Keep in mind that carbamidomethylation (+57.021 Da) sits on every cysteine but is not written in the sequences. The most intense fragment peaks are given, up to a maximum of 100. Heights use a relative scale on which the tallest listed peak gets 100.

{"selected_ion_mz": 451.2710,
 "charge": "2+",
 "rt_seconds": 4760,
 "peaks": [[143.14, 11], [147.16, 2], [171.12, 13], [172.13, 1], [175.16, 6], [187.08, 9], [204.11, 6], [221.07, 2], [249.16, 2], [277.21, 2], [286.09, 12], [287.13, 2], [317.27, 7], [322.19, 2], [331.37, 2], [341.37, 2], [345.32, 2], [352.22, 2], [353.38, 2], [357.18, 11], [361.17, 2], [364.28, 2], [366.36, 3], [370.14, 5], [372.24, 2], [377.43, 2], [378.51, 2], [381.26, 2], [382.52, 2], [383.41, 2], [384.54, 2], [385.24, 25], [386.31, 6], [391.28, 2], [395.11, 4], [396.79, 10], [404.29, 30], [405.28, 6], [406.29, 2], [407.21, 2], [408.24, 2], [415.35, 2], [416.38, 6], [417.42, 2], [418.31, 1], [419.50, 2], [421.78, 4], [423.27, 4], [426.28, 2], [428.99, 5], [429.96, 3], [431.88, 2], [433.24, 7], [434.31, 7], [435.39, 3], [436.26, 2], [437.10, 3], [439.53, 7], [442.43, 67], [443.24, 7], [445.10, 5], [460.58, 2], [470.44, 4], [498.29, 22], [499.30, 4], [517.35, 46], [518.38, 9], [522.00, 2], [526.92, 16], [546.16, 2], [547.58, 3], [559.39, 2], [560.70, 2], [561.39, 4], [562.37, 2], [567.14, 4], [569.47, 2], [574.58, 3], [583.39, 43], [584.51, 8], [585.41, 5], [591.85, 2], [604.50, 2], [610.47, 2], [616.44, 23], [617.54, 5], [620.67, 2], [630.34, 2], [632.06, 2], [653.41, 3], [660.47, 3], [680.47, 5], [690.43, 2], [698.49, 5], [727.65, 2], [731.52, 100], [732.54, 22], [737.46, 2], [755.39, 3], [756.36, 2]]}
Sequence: GLDVISIGK, 99%
PTMs: none | Elemental formula: C40H72N10O13 | Monoisotopic mass: 900.5280 Da | Mass error: -0.6 ppm | Source protein: Phosphopentomutase (drm, P46353) | Organism: Bacillus subtilis | Specificity: one end was not made by the enzyme | Stretches of unproven order: G1-L2
Peak assignments:
143.14: a2
171.12: b2
187.08: y2-NH3
204.11: y2
286.09: b3
317.27: y3
357.18: y7-H2O^2+ or a4
385.24: b4
404.29: y4
405.28: y4 M+1
442.43: prec-H2O^2+
498.29: b5
517.35: y5
518.38: y5 M+1
616.44: y6
617.54: y6 M+1
680.47: b7-H2O
698.49: b7
731.52: y7
732.54: y7 M+1
737.46: b8-H2O
755.39: b8
756.36: b8 M+1

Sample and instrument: Source organism: Bacillus subtilis subsp. subtilis str. 168. The enzyme used for digestion was trypsin. Fragmentation = CID. Fragment tolerance: 0.5 m/z.